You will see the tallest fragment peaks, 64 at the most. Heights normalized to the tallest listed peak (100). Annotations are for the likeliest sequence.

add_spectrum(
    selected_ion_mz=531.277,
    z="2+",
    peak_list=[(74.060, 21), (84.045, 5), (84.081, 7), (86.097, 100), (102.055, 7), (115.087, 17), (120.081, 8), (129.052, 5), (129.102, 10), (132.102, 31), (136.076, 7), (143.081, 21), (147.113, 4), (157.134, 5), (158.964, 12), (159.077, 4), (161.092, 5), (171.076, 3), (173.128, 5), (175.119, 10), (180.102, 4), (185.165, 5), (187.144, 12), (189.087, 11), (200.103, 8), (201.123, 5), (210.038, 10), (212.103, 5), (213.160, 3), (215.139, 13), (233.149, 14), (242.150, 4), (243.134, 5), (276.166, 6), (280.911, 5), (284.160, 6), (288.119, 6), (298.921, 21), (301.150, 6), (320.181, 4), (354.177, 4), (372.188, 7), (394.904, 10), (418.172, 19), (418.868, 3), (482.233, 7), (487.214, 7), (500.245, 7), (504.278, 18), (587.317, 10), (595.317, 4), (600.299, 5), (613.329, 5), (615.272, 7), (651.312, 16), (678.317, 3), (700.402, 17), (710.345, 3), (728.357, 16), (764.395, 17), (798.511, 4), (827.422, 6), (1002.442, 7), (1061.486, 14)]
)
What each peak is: y(1) = 132.102, y(2) = 233.149, y(3) = 320.181, b(2) = 143.081, b(3) = 200.103, b(4) = 301.150, b(5) = 372.188, b(6) = 500.245, b(7) = 613.329, y(2)-H2O = 215.139, b(5)-H2O = 354.177, b(6)-H2O = 482.233, b(7)-H2O = 595.317, a(2) = 115.087, Imm-T = 74.060, Imm-E-H2O = 84.045, Imm-L/I = 86.097, Imm-E = 102.055
Hits:
  AAGTAQIESTL, probability 0.99
PTMs: none | Molecular formula: C44H76N12O18 | Share of listed intensity explained: 43% | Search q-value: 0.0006 | Organism: Nitrososphaera viennensis | Precursor neutral mass: 1060.539 Da | Specificity: one end was not made by the enzyme | Order taken from the database: none

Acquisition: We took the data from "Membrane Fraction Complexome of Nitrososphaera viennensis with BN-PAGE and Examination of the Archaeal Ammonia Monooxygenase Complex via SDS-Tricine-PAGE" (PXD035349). The sample was sourced from Nitrososphaera viennensis EN76. The sample: strain: EN76; material: membrane fraction; medium: freshwater medium with ammonium chloride and pyruvate; setting: continuous bioreactor culture; extract: n-dodecyl-beta-D-maltoside solubilised membrane proteins, gel bands. The proteins were cleaved with trypsin. Measured on Q Exactive HF. Fragment m/z values are singly charged equivalents where a charge could be assigned, and as recorded otherwise.